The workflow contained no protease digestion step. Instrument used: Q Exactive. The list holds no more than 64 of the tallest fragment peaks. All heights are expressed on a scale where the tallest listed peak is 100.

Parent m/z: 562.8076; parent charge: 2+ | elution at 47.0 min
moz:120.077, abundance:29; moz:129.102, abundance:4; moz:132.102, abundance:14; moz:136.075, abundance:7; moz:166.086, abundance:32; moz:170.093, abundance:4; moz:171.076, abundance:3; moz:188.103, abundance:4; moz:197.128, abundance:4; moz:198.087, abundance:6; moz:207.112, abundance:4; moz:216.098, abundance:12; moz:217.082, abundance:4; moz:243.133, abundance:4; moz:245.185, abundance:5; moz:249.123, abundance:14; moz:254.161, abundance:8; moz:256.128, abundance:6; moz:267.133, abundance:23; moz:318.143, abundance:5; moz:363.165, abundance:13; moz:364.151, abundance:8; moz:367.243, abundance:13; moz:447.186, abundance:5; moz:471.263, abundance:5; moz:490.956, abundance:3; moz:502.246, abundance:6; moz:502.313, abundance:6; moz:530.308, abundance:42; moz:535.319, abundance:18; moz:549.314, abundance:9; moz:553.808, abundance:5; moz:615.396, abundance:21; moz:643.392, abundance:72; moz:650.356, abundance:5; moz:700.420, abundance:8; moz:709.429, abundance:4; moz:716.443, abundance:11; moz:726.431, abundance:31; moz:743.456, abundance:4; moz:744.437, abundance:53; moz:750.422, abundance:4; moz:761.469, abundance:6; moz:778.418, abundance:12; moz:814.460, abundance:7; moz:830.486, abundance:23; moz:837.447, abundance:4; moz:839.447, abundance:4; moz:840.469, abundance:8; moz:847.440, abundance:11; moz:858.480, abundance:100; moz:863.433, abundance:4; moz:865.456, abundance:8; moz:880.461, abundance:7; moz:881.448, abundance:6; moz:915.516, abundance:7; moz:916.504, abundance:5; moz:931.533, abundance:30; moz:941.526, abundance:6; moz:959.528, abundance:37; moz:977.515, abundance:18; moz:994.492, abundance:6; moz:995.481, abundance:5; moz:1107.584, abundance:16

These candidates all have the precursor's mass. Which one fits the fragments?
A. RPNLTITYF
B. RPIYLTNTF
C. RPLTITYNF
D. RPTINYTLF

B
In terms of matched b and y ions, the counts are 3 for A, 9 for B, 4 for C and 3 for D.

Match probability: 99%
Peaks accounted for: immonium Y 136.08 | y1 166.09 | internal TN-CO 188.10 | internal TN-H2O 198.09 | internal TN 216.10 | y2-H2O 249.12 | b2 254.16 | y2 267.13 | y3-H2O 363.17 | y3-NH3 364.15 | b3 367.24 | b8-H2O++ 471.26 | a4 502.31 | b4 530.31 | p-H2O++ 553.81 | a5 615.40 | b5 643.39 | a6 716.44 | b6-H2O 726.43 | b6 744.44 | a7 830.49 | b7-H2O 840.47 | b7 858.48 | a8 931.53 | b8-H2O 941.53 | b8 959.53